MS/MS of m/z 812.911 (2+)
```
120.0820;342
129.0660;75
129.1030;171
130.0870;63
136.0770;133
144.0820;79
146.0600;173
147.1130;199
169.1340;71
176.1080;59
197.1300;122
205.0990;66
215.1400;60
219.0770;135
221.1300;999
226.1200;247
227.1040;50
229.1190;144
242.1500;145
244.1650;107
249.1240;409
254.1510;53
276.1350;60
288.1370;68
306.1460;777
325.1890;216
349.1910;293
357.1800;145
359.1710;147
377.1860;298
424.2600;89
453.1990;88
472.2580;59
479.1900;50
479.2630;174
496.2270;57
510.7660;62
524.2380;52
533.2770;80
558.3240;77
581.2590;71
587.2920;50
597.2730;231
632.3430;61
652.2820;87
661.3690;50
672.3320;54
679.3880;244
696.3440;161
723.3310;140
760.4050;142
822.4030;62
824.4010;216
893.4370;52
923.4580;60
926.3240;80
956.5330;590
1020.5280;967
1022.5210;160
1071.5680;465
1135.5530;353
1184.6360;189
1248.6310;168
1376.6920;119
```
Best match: TFGALDPVQVTM(+15.99)MAK
Est. probability: 0.95
Runners-up: none close
Elemental formula: C71H117N17O22S2
Theoretical neutral mass: 1623.8001 Da
Backbone bonds with an ion: 11 of 14
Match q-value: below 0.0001
Precursor neutral mass: 1623.807 Da
Residues whose order the peaks leave open: T1-F2, P7-V8, M13-A14
Annotation: 221.1300 is a2, 1020.5280 is y9, 306.1460 is b3, 249.1240 is b2, 1135.5530 is y10, 120.0820 is immonium F, 377.1860 is b4, 349.1910 is y3, 597.2730 is y5, 824.4010 is y7, 325.1890 is PVQ internal, 147.1130 is y1, 1184.6360 is y11-CH4SO, 129.1030 is y1-H2O, 1248.6310 is y11, 696.3440 is y6, 359.1710 is b4-H2O, 242.1500 is GAL internal, 357.1800 is GALD internal, 229.1190 is LD internal, 760.4050 is y7-CH4SO, 197.1300 is PV internal, 1376.6920 is y13, 533.2770 is y5-CH4SO, 129.0660 is GA internal, 169.1340 is PV-CO internal, 288.1370 is b3-H2O, 205.0990 is FG internal, 130.0870 is y1-NH3, 510.7660 is y9++, 632.3430 is y6-CH4SO, 276.1350 is FGA internal, 472.2580 is b5-H2O, 496.2270 is y4

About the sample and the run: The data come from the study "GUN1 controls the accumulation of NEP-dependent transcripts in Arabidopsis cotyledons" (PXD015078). The sample under study is from Arabidopsis thaliana. Sample conditions: strain: Col-0; genotype: wild type; material: seedlings (cotyledons); treatment: none (no lincomycin); time: 6 days after sowing; extract: soluble protein fraction. Proteins were subjected to digestion with trypsin. MS used: Q Exactive.